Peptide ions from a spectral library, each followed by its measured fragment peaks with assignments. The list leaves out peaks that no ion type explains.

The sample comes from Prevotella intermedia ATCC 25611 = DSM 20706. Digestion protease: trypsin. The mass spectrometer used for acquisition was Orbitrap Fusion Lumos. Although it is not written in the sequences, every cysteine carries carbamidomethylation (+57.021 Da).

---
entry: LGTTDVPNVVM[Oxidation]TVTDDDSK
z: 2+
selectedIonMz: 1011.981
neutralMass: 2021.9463
moz: [129.102, 130.086, 147.113, 171.113, 234.145, 254.150, 272.161, 300.119, 311.172, 313.187, 316.151, 318.130, 348.158, 349.172, 355.198, 375.152, 410.240, 447.134, 464.199, 470.226, 488.236, 559.308, 569.293, 579.226, 587.305, 680.273, 718.835, 779.345, 880.390, 963.427, 1027.427, 1062.495, 1126.494, 1339.608, 1372.659, 1418.648, 1436.659]
intensity: [234, 82, 176, 138, 172, 117, 70, 148, 422, 61, 131, 132, 60, 80, 105, 256, 258, 58, 138, 415, 319, 117, 201, 148, 113, 439, 145, 196, 314, 345, 255, 254, 205, 79, 999, 100, 838]
assignment: ["y1-H2O", "y1-NH3", "y1", "b2", "y2", "b3-H2O", "b3", "int. TTD-H2O", "int. VPN", "int. NVV", "int. TDV", "int. TTD", "int. VM[Oxidation]T", "y3", "b4-H2O", "int. GTTD", "int. VPNV", "int. TDDD", "y4", "b5-H2O", "b5", "a6", "b6-H2O", "y5", "b6", "y6", "y13++", "y7", "y8", "y9-CH4SO", "y9", "y10-CH4SO", "y10", "y12", "y13-CH4SO", "y13-H2O", "y13"]
Reliability: very high

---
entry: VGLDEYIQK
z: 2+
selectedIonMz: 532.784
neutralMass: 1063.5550
moz: [84.045, 84.081, 86.097, 101.071, 102.055, 129.103, 130.087, 136.077, 143.119, 147.114, 157.098, 171.114, 201.125, 217.084, 229.120, 242.152, 245.079, 249.162, 257.163, 258.147, 265.121, 270.183, 275.174, 277.157, 286.142, 293.116, 358.164, 385.211, 388.190, 388.259, 389.194, 405.216, 406.200, 408.144, 415.186, 454.744, 496.243, 521.229, 551.324, 662.356, 663.344, 677.320, 680.368, 777.386, 778.374, 795.395, 908.480, 948.480, 965.502]
intensity: [30, 117, 982, 55, 27, 424, 112, 197, 153, 235, 349, 85, 67, 27, 103, 82, 126, 52, 177, 294, 26, 49, 346, 38, 82, 42, 53, 53, 25, 287, 26, 45, 27, 248, 70, 27, 23, 155, 235, 50, 58, 23, 359, 34, 37, 814, 253, 41, 999]
assignment: ["immonium E-H2O", "immonium K-NH3", "immonium L/I", "immonium Q", "immonium E", "a2", "y1-NH3", "immonium Y", "int. GL-CO", "y1", "b2", "int. GL", "int. LD-CO", "int. DE-CO", "int. LD", "int. IQ", "int. DE", "int. YI-CO", "y2-H2O", "y2-NH3", "int. EY-CO", "b3", "y2", "int. YI", "int. GLD", "int. EY", "int. LDE", "b4", "int. EYI-H2O", "y3", "y6-H2O++", "int. YIQ", "int. EYI", "int. DEY", "int. GLDE", "y7++", "b5-H2O", "int. LDEY", "y4", "y5-H2O", "y5-NH3", "b6", "y5", "y6-H2O", "y6-NH3", "y6", "y7", "y8-NH3", "y8"]
Reliability: very high